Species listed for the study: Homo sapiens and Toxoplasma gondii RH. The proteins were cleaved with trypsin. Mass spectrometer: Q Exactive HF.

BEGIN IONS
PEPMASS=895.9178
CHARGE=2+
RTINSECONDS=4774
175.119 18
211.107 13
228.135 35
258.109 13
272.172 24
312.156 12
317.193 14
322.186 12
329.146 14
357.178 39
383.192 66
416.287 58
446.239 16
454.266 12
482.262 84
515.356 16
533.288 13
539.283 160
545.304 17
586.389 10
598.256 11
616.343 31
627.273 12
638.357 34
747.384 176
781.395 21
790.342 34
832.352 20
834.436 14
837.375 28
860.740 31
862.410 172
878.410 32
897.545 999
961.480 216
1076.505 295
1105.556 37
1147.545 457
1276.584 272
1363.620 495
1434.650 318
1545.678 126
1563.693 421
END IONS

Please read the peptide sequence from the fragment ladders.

The neutral mass of the precursor (m/z 895.9178, 2+) is 1789.821 Da.

Start at 19.018 (water plus a proton) and follow the y series from the C-terminus:
y1 175.119: +156.101 = R
y3 317.193: +142.074 = possibly A + A
y4 446.239: +129.046 = E
y5 545.304: +99.065 = V
y6 616.343: +71.039 = A
y7 747.384: +131.041 = M
y8 862.410: +115.026 = D
y9 961.480: +99.070 = V
y10 1076.505: +115.025 = D
y11 1147.545: +71.040 = A
y12 1276.584: +129.039 = E
y13 1363.620: +87.036 = S
y14 1434.650: +71.030 = A
y15 1563.693: +129.043 = E
Whole peptide (MH+) minus the last y ion: 227.14 = a gap that could be A + R, or L/I + N, or Q + V

Start at 1.007 (a proton) and follow the b series from the N-terminus:
b2 228.135: +227.128 = a gap that could be A + R, or L/I + N, or Q + V
b3 357.178: +129.043 = E
b? 1545.678: +1188.500 = a stretch of undetermined residues
End of the b ladder to MH+ - H2O: 227.14 = a gap that could be A + R, or L/I + N, or Q + V

From b 1545.678, y 317.193 and the neutral mass: 71.04 = A
From b 1545.678, y 175.119 and the neutral mass: 71.04 = A

Sequence with mass gaps: [227.128]EASEADVDMAVEAAR.

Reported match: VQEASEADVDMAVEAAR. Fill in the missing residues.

VQ weighs 227.127, for the gap of 227.128.
Peptide mass: 1789.815 Da (calculated).

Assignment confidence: near certain, 99%
Peaks accounted for: y1 175.119; b2-NH3 211.107; b2 228.135; internal QE 258.109; y3 317.193; internal QEA 329.146; b3 357.178; y4 446.239; y5 545.304; y6 616.343; y7 747.384; y16-H2O 2+ 837.375; y8 862.410; y9 961.480; y10 1076.505; y11 1147.545; y12 1276.584; y13 1363.620; y14 1434.650; b15 1545.678; y15 1563.693